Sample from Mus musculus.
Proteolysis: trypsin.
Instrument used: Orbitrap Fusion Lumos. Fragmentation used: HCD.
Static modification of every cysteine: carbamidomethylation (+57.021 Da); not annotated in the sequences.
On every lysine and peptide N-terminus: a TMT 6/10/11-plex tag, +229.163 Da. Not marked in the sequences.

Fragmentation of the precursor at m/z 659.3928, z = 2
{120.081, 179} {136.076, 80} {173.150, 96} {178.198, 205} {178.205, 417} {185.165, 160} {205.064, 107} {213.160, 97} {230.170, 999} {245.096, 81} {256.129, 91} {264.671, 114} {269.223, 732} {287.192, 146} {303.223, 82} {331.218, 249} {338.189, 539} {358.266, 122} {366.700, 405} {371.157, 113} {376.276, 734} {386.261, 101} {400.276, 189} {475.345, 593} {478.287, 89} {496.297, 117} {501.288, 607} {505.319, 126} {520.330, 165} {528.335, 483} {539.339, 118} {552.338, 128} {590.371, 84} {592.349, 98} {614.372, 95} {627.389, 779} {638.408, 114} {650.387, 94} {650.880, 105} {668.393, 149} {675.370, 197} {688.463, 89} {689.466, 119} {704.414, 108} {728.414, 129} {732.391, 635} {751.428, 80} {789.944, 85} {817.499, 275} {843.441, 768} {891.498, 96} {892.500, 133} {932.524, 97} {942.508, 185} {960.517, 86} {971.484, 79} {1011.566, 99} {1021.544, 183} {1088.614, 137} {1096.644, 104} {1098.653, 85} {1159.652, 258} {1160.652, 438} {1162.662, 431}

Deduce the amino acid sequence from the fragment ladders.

Precursor m/z 659.3928, charge 2+, neutral mass 1316.771 Da.

Series: y; read from: C-terminus; start: water plus a proton (19.018):
y1 376.276: +357.258 = K(+229.16)
y2 475.345: +99.069 = V
y3 590.371: +115.026 = D
y4 704.414: +114.043 = N
y5 817.499: +113.085 = L/I
y6 932.524: +115.025 = D
Delta mass, final y ion to intact peptide (MH+): 385.25 = possibly R, or G + V, after taking off the terminal +229.16

Series: b; read from: N-terminus; start: a proton (1.007):
b1 287.192: +286.185 = G with the terminal +229.16
b2 386.261: +99.069 = V
b3 501.288: +115.027 = D
b4 614.372: +113.084 = L/I
b5 728.414: +114.042 = N
b6 843.441: +115.027 = D
b7 942.508: +99.067 = V
The whole peptide (MH+ - H2O) lies 357.26 above the last b ion, matching K(+229.16)

The spectrum is assigned to GVDLNDVK, calculated mass 1316.771 Da. These steps cannot tell L from I.

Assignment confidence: 99%
Interpreted peaks:
230.170  cleaved tag
287.192  b1
358.266  a2
376.276  y1
386.261  b2
475.345  y2
501.288  b3
590.371  y3
614.372  b4
650.387  prec-H2O²⁺
650.880  prec-NH3²⁺
704.414  y4
728.414  b5
817.499  y5
843.441  b6
932.524  y6
942.508  b7